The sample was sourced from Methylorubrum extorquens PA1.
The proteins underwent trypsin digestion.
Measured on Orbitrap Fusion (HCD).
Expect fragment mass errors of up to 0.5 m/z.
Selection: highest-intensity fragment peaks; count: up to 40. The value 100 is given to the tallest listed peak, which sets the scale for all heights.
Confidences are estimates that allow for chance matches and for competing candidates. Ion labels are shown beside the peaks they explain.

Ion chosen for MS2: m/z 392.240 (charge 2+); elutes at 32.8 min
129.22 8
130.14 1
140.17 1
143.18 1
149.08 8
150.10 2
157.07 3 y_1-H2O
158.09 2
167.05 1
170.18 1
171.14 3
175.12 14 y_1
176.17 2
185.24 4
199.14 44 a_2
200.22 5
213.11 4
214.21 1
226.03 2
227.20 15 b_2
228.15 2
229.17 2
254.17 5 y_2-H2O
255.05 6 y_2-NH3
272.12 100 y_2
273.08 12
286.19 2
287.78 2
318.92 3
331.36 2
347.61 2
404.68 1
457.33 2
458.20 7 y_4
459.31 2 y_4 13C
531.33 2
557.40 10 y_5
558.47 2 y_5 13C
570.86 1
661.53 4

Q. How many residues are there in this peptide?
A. Residues: 7.

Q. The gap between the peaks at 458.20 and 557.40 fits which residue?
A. The observed gap, 99.20, agrees with the residue mass of valine (V), 99.07.

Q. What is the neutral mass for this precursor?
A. First m/z − 1.00728, then × 2: 782.465 Da.

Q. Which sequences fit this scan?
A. LIVADPR (confidence 95%)

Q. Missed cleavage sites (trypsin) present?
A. Missed sites: 0.

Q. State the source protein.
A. Formate dehydrogenase subunit alpha (BK022_05315, A0A1S1P3A3), residues 435 to 441; the same sequence is also encoded elsewhere (other genes: 1).

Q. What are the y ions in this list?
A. y1, y2, y4 and y5.

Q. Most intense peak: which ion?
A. At m/z 272.12: y_2, corresponding to the last 2 residues (PR), charge 1+.